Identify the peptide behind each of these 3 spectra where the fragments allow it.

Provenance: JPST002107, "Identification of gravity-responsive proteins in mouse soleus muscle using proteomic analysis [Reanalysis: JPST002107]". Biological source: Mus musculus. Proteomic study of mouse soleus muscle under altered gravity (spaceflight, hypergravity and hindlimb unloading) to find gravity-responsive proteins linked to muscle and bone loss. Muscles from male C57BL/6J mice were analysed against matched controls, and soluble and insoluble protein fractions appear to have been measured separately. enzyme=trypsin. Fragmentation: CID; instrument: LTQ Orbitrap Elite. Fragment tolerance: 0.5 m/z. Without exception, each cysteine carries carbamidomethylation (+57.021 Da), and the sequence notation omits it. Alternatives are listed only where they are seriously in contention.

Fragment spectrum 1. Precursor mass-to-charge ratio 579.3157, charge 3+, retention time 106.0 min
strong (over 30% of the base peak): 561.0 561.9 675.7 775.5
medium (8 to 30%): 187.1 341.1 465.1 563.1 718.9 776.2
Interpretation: SVLNSSKHPGLQTLSAP (confidence 0.90)
Modified residues: none
Formula: C75H126N22O25
Theoretical neutral mass: 1734.9264 Da
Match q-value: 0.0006
Protein match: Lectin-like transmembrane protein (Klra17, Q588F5)
Protein's organism: Mus musculus
Precursor neutral mass: 1734.925 Da
Peaks accounted for: 718.9: y14 2+ | 561.0: b11 2+ | 675.7: b13 2+ +QT | 187.1: y2 or b2 | 775.5: y15 2+ or b15 2+

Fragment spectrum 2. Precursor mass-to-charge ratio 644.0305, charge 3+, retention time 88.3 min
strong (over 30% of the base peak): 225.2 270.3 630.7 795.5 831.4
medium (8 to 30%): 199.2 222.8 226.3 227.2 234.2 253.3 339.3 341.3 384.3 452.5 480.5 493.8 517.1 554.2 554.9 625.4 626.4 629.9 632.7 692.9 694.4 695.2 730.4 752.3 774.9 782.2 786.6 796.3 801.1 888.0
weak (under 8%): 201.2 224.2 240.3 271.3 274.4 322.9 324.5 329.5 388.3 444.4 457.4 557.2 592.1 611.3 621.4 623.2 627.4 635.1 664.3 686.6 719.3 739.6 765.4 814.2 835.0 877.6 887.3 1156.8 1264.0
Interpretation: unassigned
Precursor neutral mass: 1929.070 Da

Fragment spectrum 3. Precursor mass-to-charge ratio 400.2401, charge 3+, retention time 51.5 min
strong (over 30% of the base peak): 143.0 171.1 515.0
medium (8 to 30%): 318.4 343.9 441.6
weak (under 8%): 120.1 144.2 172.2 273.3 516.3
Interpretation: GLNRIQTQIR (confidence 0.40)
Precursor neutral mass: 1197.698 Da
Peaks accounted for: 515.0: y8 2+ | 343.9: y8 3+ | 171.1: b2 +GL | 143.0: a2